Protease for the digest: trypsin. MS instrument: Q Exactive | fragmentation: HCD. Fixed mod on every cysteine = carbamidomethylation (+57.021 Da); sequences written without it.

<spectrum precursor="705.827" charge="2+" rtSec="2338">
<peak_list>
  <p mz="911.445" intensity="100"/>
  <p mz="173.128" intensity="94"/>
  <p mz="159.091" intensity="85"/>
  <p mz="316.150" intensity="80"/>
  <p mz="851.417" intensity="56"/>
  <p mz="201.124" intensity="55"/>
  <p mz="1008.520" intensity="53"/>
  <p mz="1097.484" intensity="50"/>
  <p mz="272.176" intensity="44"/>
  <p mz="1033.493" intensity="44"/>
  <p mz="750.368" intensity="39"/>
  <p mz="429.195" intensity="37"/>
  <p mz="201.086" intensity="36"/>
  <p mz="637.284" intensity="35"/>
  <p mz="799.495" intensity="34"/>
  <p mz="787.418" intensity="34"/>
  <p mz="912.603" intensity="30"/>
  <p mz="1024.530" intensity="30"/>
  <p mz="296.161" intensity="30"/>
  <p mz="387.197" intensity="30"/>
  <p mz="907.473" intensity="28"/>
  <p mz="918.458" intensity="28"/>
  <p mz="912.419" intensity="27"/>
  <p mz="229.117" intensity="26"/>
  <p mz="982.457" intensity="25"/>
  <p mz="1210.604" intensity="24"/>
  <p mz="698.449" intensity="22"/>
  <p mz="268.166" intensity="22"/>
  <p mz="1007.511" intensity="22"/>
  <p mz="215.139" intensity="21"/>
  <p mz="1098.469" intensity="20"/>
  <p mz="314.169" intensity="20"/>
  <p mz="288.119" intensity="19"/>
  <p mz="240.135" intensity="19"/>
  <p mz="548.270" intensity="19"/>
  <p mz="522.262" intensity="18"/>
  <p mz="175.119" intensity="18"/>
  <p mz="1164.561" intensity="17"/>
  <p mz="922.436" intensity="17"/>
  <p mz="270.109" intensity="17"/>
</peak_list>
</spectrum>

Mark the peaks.
y4 at 522.262; y5 +D at 637.284; y6 +L at 750.368; y7 +T at 851.417; y8 +M at 982.457; y9 +D at 1097.484; b2 +(ac)-AS at 201.086; b3 +L at 314.169; b4 +D at 429.195; y7-CH4SO at 787.418; y8-CH4SO at 918.458; b3-H2O at 296.161; int(SLD) at 316.150

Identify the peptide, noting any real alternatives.
(ac)-ASLDMTLDDM(ox)IK
Confidence: 99%
Lower-ranked matches: none
Probable co-eluting peptide: SIWISYLSQADK (2+, m/z 705.87): b2 at 201.124; y5 at 548.270; y8 at 911.445; y9 at 1024.530; y10 at 1210.604